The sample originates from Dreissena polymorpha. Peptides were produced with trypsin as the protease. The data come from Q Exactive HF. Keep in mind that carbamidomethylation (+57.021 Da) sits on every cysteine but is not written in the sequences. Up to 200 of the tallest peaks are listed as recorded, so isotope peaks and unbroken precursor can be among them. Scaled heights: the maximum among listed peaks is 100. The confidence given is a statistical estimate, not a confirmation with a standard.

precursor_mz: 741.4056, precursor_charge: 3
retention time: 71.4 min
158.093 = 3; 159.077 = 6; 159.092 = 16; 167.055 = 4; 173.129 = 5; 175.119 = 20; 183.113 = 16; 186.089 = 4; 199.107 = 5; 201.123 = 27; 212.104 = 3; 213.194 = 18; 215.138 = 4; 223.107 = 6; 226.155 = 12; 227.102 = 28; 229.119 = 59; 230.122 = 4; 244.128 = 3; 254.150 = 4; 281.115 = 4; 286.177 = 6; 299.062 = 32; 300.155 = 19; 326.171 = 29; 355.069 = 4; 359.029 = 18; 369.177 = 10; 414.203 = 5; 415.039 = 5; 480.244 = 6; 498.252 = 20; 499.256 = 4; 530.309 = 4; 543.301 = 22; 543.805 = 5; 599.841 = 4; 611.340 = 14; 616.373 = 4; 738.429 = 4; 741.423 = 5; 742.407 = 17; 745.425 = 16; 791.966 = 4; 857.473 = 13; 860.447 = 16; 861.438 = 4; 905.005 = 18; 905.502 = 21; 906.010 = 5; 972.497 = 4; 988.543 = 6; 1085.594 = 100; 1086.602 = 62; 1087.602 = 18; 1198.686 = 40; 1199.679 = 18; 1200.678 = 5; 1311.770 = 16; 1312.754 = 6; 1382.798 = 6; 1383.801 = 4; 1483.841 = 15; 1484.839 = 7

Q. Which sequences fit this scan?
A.
* LDANPEVTAILPKDEAVTGLR, 99%

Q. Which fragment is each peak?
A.
y1	175.12
y6	616.37
y7	745.43
y8	860.45
y9	988.54
y10	1085.59
y10++	543.30
y11	1198.69
y11++	599.84
y12	1311.77
y13	1382.80
y14	1483.84
y15++	791.97
y17++	905.01
b2	229.12
b3	300.16
b4	414.20
y1-NH3	158.09
a2	201.12
internal TG	159.08
internal AN	186.09
internal PE-CO	199.11
internal NP	212.10
internal PK	226.16
internal PE	227.10
internal KD	244.13
internal TAI	286.18
internal PEV	326.17
internal PEVTA	498.25
internal PEVTAI	611.34
b2 13C	230.12
internal PEVTA 13C	499.26
y10++ 13C	543.81
y17++ 13C	905.50
y17++ 13C2	906.01
y10 13C	1086.60
y10 13C2	1087.60
y11 13C	1199.68
y11 13C2	1200.68
y13 13C	1383.80
y14 13C	1484.84

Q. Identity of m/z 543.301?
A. m/z: 543.301 | Ion: y10++ | Description: the last 10 residues (PKDEAVTGLR), charge 2+

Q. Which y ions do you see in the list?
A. y1, y6, y7, y8, y9, y10, y11, y12, y13, y14, y15 and y17.